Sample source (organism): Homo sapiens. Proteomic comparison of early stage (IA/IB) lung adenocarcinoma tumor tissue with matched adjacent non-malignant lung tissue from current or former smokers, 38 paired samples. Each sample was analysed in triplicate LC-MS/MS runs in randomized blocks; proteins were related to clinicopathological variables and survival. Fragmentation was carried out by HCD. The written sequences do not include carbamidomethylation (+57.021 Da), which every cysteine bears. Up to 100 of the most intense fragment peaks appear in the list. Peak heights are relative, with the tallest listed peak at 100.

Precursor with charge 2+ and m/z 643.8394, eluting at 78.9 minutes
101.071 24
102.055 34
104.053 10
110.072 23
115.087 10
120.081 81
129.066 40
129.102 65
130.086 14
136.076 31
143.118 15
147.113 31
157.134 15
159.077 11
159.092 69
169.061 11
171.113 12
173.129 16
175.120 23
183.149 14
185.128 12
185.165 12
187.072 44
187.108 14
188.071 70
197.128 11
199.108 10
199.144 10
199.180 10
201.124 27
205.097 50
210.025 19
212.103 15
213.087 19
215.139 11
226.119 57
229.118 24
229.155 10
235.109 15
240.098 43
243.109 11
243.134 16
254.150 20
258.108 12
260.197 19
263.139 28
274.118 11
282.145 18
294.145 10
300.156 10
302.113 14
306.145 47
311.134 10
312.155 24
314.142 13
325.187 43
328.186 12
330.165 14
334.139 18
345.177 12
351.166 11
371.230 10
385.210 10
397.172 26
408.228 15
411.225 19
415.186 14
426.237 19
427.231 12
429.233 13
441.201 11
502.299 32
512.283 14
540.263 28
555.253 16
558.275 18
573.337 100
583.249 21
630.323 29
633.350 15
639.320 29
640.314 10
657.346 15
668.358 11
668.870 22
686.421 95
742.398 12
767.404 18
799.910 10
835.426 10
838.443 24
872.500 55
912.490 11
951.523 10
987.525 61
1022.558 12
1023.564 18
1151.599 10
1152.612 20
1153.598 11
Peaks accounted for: 573.337 [y(5)] | 686.421 [y(6)] | 159.092 [imm(W)] | 129.102 [y(1)-H2O] | 987.525 [y(8)] | 872.500 [y(7)] | 187.072 [b(2)] | 102.055 [a(1)] | 502.299 [y(4)] | 147.113 [y(1)] | 397.172 [b(4)-H2O] | 101.071 [imm(Q)] | 583.249 [b(5)-H2O] | 260.197 [y(2)] | 282.145 [b(3)-H2O] | 130.086 [y(1)-NH3] | 415.186 [b(4)] | 427.231 [internal-LANQ] | 169.061 [b(2)-H2O] | 159.077 [a(2)] | 371.230 [y(3)-NH3] | 300.156 [b(3)]
Putative peptide: EGLDWLANQLK [0.99]
Chemical formula: C58H91N15O18
Calculated mass: 1285.6667 Da
Precursor error: -1.9 ppm
Organism: Homo sapiens
Measured neutral mass: 1285.664 Da